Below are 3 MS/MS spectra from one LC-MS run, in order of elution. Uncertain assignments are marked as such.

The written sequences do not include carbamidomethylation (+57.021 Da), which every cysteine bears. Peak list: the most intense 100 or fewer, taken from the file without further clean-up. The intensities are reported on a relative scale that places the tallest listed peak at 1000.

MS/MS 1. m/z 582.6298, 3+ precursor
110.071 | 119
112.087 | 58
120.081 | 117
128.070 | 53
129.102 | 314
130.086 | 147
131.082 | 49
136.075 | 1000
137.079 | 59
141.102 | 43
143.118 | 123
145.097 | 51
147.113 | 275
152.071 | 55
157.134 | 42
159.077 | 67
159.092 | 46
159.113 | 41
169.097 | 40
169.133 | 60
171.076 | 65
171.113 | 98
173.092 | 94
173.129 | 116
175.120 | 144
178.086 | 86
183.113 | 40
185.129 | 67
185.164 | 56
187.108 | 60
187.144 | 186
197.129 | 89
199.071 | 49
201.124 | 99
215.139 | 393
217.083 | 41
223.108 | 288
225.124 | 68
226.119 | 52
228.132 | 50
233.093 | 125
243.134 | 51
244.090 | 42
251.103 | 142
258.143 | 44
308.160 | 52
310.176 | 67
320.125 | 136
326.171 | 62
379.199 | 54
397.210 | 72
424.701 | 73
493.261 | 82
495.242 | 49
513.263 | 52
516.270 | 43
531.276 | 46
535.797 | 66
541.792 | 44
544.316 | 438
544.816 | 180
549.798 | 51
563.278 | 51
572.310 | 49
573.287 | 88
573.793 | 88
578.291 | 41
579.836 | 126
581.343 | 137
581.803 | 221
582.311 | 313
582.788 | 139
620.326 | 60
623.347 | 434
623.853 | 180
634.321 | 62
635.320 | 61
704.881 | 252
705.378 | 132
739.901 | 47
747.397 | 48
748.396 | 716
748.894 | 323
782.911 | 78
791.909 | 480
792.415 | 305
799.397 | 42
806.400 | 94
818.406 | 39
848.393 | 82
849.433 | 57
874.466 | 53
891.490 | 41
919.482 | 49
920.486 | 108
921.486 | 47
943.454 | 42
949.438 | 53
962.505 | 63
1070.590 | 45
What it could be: {"YSSYSAPVSSSLSVRR": "99%"}
Chemical formula: C75H120N22O26; Mass error: -3.9 ppm; Intensity explained: 54%; Bonds covered: 8 of 15
Assigned peaks:
112.087	immonium R-NH3
131.082	int(SA-CO)
136.075	immonium Y
137.079	immonium Y M+1
141.102	int(AP-CO)
159.077	int(SA)
159.113	int(VS-CO)
169.097	int(AP)
169.133	int(PV-CO)
173.129	int(SL-CO)
175.120	y1
183.113	int(SL-H2O)
187.108	int(VS)
197.129	int(PV)
201.124	int(SL)
223.108	a2
233.093	b2-H2O
251.103	b2
320.125	b3-H2O
535.797	y10-NH3^2+
544.316	y10^2+
544.816	y10^2+ M+1
579.836	y11^2+
623.347	y12^2+
623.853	y12^2+ M+1
704.881	y13^2+
705.378	y13^2+ M+1
748.396	y14^2+
748.894	y14^2+ M+1
782.911	y15-H2O^2+
791.909	y15^2+
792.415	y15^2+ M+1
874.466	y8-NH3
891.490	y8
1070.590	y10-NH3

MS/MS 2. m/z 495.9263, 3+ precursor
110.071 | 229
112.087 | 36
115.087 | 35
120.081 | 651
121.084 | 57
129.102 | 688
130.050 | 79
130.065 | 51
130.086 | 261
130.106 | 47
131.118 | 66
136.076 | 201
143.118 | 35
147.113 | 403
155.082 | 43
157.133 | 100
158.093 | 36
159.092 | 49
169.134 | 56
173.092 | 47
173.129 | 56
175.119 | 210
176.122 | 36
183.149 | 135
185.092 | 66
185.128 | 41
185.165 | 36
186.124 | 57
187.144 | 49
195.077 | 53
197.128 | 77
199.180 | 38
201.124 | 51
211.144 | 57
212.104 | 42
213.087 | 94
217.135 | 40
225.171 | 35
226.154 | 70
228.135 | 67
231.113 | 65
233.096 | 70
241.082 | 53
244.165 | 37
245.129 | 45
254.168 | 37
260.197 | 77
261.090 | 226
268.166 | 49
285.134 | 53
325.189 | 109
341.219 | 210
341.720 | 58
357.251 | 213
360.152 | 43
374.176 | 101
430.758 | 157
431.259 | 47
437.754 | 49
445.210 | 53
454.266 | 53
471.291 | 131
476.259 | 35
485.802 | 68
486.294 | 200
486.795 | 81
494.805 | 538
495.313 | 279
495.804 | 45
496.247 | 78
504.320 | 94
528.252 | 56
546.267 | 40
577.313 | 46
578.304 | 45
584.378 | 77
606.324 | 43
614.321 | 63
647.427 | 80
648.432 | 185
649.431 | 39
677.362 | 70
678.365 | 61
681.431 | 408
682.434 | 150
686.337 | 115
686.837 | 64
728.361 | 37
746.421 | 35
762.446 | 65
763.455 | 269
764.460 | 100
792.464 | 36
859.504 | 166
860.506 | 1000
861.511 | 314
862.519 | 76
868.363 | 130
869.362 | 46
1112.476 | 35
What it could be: {"MEIATEEPLNPIK picked at isotope +1": "99%"}
Chemical formula: C65H109N15O22S; Intensity explained: 30%; Bonds covered: 11 of 12
Assigned peaks:
129.102	y1-H2O
130.086	y1-NH3
147.113	y1
233.096	a2
260.197	y2
261.090	b2
325.189	int(PLN)
341.219	y6^2+
341.720	y6^2+ M+1
357.251	y3
374.176	b3
445.210	b4
454.266	y4-NH3
471.291	y4
528.252	b5-H2O
546.267	b5
584.378	y5
677.362	y12^2+
681.431	y6
682.434	y6 M+1
792.464	y7-H2O

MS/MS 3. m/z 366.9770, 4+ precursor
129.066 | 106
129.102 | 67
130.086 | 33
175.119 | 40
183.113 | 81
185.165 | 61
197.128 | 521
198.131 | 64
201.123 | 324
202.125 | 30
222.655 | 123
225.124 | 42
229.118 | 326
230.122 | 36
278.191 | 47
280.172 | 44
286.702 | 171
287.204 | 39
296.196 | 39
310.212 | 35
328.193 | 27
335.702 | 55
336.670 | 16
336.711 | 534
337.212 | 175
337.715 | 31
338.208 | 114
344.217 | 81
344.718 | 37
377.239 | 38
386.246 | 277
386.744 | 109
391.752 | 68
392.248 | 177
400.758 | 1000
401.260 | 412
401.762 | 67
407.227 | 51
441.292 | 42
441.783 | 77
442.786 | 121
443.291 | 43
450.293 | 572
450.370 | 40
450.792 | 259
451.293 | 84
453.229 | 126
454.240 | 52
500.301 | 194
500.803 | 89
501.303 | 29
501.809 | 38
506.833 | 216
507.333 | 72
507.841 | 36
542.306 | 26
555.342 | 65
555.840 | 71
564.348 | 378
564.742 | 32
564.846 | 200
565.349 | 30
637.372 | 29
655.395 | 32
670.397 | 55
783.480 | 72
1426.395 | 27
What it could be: {"[-18.0106]-EIIDLVLDRIRK": "70%"}
Assigned peaks:
129.102	y1-H2O
130.086	y1-NH3
197.128	a2
198.131	a2 M+1
201.123	int(ID-CO)
202.125	int(ID-CO) M+1
225.124	b2
229.118	int(ID)
230.122	int(ID) M+1
278.191	y4-NH3^2+
286.702	y4^2+
287.204	y4^2+ M+1
310.212	a3
335.702	y5-NH3^2+
338.208	b3
344.217	y5^2+
344.718	y5^2+ M+1
391.752	y6-H2O^2+
392.248	y6-NH3^2+
400.758	y6^2+
401.260	y6^2+ M+1
401.762	y6^2+ M+2
441.292	y7-H2O^2+
441.783	y7-NH3^2+
450.293	y7^2+
450.792	y7^2+ M+1
451.293	y7^2+ M+2
453.229	b4
506.833	y8^2+
507.333	y8^2+ M+1
555.342	y9-H2O^2+
555.840	y9-NH3^2+
564.348	y9^2+
564.846	y9^2+ M+1
565.349	y9^2+ M+2
670.397	y5-NH3
783.480	y6-NH3

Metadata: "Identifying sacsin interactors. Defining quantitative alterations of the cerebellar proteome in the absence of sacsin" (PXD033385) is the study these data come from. Species in the dataset: Homo sapiens and Mus musculus. Sample conditions: strain: C57BL/6; material: cerebellum; genotype: Sacs knockout; extract: whole tissue lysate (8 M urea); method: Orbitrap Exploris 480. Proteins were cut into peptides with trypsin. The technique used to fragment the peptides was HCD.